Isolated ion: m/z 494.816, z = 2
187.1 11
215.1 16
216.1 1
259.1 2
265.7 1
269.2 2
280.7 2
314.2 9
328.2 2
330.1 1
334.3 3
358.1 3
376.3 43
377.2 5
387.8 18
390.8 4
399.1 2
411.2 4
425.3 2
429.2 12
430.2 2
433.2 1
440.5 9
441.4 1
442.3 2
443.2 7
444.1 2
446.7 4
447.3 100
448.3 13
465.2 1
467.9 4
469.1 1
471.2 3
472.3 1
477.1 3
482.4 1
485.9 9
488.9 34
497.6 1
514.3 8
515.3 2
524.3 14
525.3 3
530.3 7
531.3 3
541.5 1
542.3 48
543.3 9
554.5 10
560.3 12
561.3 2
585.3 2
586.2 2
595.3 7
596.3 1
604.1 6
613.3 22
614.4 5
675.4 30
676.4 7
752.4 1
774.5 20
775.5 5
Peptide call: TLVDIAK(tmt) (99%)
Modified residues: a TMT 6/10/11-plex tag on K7; Monoisotopic mass: 987.6167 Da; Explained intensity: 76%; Bond coverage: 5 of 6; Observed mass: 987.617 Da; Residues the ladder does not order: T1-L2
Explained peaks: 376.3 -> y1, 447.3 -> y2, 560.3 -> y3, 675.4 -> y4, 774.5 -> y5, 387.8 -> y5^2+, 215.1 -> b2, 314.2 -> b3, 429.2 -> b4, 542.3 -> b5, 613.3 -> b6, 411.2 -> b4-H2O, 524.3 -> b5-H2O, 595.3 -> b6-H2O, 187.1 -> a2, 514.3 -> a5, 485.9 -> parent-H2O^2+, 377.2 -> y1 isotope, 430.2 -> b4 isotope, 448.3 -> y2 isotope, 525.3 -> b5-H2O isotope, 543.3 -> b5 isotope, 561.3 -> y3 isotope, 596.3 -> b6-H2O isotope, 614.4 -> b6 isotope, 676.4 -> y4 isotope, 775.5 -> y5 isotope

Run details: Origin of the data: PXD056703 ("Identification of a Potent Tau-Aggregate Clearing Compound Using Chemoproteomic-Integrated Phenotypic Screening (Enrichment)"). Sample species: Homo sapiens. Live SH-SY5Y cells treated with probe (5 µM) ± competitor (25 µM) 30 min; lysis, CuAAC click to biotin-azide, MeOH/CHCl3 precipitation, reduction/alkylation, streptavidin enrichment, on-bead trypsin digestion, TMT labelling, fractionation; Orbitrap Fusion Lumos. Conditions of this sample: strain: SH-SY5Y; material: cell lysate; extract: streptavidin enrichment of probe-labelled proteins. Digestion of the proteins employed trypsin. MS2 spectra: CID, acquired on Orbitrap Fusion Lumos. Low-resolution MS/MS; allow 0.5 m/z on fragment masses.